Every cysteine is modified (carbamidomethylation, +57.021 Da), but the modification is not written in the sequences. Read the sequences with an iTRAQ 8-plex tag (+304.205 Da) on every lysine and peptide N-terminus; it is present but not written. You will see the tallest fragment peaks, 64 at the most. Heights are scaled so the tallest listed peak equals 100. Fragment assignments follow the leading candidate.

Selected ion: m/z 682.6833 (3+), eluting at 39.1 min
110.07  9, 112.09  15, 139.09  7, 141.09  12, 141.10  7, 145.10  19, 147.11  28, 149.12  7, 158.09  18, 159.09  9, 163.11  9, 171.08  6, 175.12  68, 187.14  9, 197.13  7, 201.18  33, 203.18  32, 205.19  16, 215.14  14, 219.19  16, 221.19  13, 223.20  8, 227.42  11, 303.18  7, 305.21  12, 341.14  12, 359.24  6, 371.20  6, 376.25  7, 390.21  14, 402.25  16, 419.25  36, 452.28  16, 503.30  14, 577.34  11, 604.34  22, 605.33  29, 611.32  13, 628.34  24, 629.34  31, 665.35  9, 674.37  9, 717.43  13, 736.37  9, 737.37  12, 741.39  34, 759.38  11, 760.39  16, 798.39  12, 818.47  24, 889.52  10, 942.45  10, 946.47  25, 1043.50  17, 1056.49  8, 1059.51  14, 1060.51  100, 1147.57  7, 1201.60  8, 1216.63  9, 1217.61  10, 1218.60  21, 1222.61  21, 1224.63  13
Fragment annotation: y1+ +R 175.12; y3+ +GA 303.18; y4+ +S 390.21; y5+ +I 503.30; y6+ +T 604.34; y7+ +L 717.43; y8+ +T 818.47; y9+ +A 889.52; b1+ +F 452.28; b5+ 798.39; b7+ +SG 942.45; b8+ +N 1056.49; y1-NH3+ 158.09; b4-H2O+ 665.35; imm R-NH3 112.09
Match: FSGSN(deam)SGNTATLTISGAR (confidence 95%)
Chemical formula: C78[13C]7H140N25[15N]O32
Calculated monoisotopic mass: 2045.0332 Da
Intensity explained: 24%
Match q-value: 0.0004
Observed mass: 2045.028 Da
Order not fixed by the main ion series: S2-N5, S6-G7, G16-A17

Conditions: Species of origin: Capra hircus. Recorded for this sample: strain: Anhui white goat; material: ovary; itraq mix: prepubertal and pubertal ovaries. Cleavage enzyme: trypsin. Instrument: Q Exactive HF.